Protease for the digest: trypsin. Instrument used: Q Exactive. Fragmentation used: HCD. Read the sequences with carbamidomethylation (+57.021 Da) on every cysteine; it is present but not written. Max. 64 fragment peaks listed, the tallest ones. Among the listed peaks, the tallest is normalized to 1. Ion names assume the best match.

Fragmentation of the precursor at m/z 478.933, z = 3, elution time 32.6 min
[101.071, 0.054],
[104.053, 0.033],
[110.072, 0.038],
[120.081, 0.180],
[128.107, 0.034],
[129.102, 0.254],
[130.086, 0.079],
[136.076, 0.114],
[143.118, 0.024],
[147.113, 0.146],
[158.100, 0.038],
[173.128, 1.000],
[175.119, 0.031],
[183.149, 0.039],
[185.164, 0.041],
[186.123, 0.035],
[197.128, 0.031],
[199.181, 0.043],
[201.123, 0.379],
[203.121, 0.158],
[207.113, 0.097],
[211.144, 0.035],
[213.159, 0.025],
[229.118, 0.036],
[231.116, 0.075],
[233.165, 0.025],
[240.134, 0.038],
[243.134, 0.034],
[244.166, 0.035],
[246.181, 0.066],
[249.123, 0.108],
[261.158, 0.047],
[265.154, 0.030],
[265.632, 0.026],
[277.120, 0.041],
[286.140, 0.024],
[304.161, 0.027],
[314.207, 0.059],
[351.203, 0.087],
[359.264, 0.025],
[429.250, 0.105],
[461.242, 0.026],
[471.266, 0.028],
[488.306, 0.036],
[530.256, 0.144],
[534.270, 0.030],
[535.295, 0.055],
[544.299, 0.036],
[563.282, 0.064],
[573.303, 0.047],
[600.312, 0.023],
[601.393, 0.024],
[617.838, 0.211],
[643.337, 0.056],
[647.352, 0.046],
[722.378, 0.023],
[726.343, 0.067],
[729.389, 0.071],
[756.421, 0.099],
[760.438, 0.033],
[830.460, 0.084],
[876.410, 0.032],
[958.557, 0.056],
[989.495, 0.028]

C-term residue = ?
It is lysine (K).

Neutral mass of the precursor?
1433.777 Da [(m/z − 1.00728) × 3].

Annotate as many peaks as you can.
imm F: 120.081
y1-H2O: 129.102
y1-NH3: 130.086
y1: 147.113
a2: 173.128
int. IV-CO: 185.164
b2: 201.123
int. IV: 213.159
int. DL: 229.118
int. LE: 243.134
y2: 246.181
int. FE-CO: 249.123
int. FE: 277.120
y3: 359.264
y8-NH3(2+): 471.266
y4: 488.306
b9-NH3(2+): 530.256
y9-H2O(2+): 535.295
y9(2+): 544.299
y5: 601.393
y10(2+): 617.838
y7: 830.460
y8: 958.557

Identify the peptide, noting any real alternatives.
TVFEKNDLEIVK
Chance of being right: 0.99

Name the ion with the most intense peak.
The peak at m/z 173.128 is assigned to a2, which represents the first 2 residues (TV), charge 1+, minus CO.

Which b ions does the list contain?
b2.